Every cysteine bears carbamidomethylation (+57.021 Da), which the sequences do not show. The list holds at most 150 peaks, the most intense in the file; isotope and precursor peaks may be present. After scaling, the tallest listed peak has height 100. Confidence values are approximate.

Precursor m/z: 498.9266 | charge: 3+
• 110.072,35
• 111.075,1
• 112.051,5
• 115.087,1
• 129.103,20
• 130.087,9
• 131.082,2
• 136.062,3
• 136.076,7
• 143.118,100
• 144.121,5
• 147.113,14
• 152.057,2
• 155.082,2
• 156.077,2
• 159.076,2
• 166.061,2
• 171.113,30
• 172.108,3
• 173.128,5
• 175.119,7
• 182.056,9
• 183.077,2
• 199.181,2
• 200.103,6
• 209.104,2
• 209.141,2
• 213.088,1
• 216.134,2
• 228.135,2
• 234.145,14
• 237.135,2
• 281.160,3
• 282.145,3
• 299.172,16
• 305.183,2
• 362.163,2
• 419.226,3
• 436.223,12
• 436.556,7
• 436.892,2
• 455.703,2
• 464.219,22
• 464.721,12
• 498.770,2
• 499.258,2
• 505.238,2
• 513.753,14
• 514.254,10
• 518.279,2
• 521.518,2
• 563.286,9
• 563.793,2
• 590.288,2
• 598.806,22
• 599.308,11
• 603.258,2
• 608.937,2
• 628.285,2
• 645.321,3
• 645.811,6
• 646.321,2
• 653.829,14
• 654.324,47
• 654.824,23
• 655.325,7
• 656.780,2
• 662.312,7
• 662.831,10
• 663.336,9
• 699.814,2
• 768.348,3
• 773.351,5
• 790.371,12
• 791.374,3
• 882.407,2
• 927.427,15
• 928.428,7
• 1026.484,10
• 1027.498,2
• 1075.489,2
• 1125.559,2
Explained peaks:
* 147.113 = y1
* 234.145 = y2
* 305.183 = y3
* 419.226 = y4
* 662.312 = y6
* 790.371 = y7
* 927.427 = y8
* 464.219 = y8^2
* 513.753 = y9^2
* 1125.559 = y10
* 563.286 = y10^2
* 598.806 = y11^2
* 662.831 = y12^2
* 171.113 = b2
* 299.172 = b3
* 129.103 = y1-18
* 130.087 = y1-17
* 216.134 = y2-18
* 773.351 = y7-17
* 455.703 = y8-17^2
* 505.238 = y9-17^2
* 590.288 = y11-17^2
* 653.829 = y12-18^2
* 654.324 = y12-17^2
* 281.160 = b3-18
* 282.145 = b3-17
* 143.118 = a2
* 131.082 = internal AS-28
* 159.076 = internal AS
* 172.108 = internal QA-28
* 200.103 = internal QA
* 209.141 = internal VH-28
* 228.135 = internal VQ
* 237.135 = internal VH
* 110.072 = immonium H
* 111.075 = immonium H M+1
* 144.121 = a2 M+1
* 464.721 = y8^2 M+1
* 514.254 = y9^2 M+1
* 563.793 = y10^2 M+1
* 599.308 = y11^2 M+1
* 654.824 = y12-17^2 M+1
* 655.325 = y12-17^2 M+2
* 663.336 = y12^2 M+1
* 791.374 = y7 M+1
* 928.428 = y8 M+1
Leading candidate: AVQAVVHQNENASK
Certainty: 99%
Lower-ranked matches: nothing close
Modified residues: none | Chemical formula: C62H103N21O22 | Calculated monoisotopic mass: 1493.7587 Da | Error: -0.5 ppm | Matched intensity: 82% | Bond coverage: 11 of 13 | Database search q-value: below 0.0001 | From protein: 3-hydroxy-5-phosphonooxypentane-2,4-dione thiolase (lsrF, Q7N2D6) | Residues: 268-281 | Species: Photorhabdus laumondii | Residues whose order the peaks leave open: A1-V2, N9-E10

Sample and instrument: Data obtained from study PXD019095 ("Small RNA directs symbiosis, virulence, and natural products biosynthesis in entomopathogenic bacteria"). Organism: Photorhabdus laumondii. The digest was prepared with trypsin. The instrument in this experiment was Q Exactive.